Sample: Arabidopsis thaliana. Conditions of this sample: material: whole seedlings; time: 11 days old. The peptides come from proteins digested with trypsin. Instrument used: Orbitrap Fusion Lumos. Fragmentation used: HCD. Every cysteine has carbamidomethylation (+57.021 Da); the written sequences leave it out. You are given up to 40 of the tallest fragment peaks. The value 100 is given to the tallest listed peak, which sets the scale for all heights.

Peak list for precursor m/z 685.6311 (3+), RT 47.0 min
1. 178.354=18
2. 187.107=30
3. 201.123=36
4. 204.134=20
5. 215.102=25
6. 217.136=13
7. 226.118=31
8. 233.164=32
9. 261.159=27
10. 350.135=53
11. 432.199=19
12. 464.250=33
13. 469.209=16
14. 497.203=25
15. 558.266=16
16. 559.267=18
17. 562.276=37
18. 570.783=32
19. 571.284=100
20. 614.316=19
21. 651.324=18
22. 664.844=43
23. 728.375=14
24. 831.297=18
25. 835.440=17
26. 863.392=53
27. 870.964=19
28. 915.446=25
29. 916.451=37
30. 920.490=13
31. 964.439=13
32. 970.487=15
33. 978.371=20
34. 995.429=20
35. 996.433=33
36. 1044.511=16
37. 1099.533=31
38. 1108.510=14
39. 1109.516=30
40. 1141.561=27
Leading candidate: ECHCMLFLTPDNDFAGK 0.90
Calculated monoisotopic mass: 2053.8696 Da
Precursor error: +0.9 ppm
Observed mass: 2053.871 Da
Order not fixed by the main ion series: E1-L6, P10-A15, G16-K17
Annotation:
* 204.134 = y2
* 863.392 = y8
* 432.199 = y8^2+
* 964.439 = y9
* 831.297 = b6
* 978.371 = b7
* 187.107 = y2-NH3